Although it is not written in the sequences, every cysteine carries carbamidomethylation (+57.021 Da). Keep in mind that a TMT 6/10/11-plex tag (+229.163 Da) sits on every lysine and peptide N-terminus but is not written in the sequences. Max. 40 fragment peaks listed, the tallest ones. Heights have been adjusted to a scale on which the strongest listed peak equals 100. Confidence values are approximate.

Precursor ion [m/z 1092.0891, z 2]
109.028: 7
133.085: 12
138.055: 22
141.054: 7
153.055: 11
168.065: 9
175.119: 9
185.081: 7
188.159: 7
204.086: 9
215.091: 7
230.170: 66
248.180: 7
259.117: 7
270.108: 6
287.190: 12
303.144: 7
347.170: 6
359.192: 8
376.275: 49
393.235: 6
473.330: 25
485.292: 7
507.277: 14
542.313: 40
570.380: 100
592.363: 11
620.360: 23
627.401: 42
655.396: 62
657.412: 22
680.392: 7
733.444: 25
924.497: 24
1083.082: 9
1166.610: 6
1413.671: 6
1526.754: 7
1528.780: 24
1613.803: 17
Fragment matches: {"y1 +K": 376.275, "y2 +P": 473.330, "y3 +P": 570.380, "y4 +S": 657.412, "y12": 1528.780, "b1 +G": 287.190, "b3 +PT": 485.292, "b4 +G": 542.313, "b5 +I": 655.396, "b8 +PGD": 924.497, "b14": 1613.803, "a5": 627.401, "parent-H2O²⁺": 1083.082, "int. PGD": 270.108, "whole tag": 230.170}
Call: GPTGIPGDIESCLSPPK, probability 99%
Calculated mass: 2182.1710 Da; Mass error: -3.3 ppm; Precursor neutral mass: 2182.164 Da; Order not shown by the fragments: P2-T3, P6-D8, I9-L13

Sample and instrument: Sample origin: Bos taurus. Conditions of this sample: material: serum; time: 12-24 h after calving; mixed groups: retained placenta and physiologic puerperium samples plus pooled internal standard. Digestion enzyme: trypsin. Acquired on Q Exactive.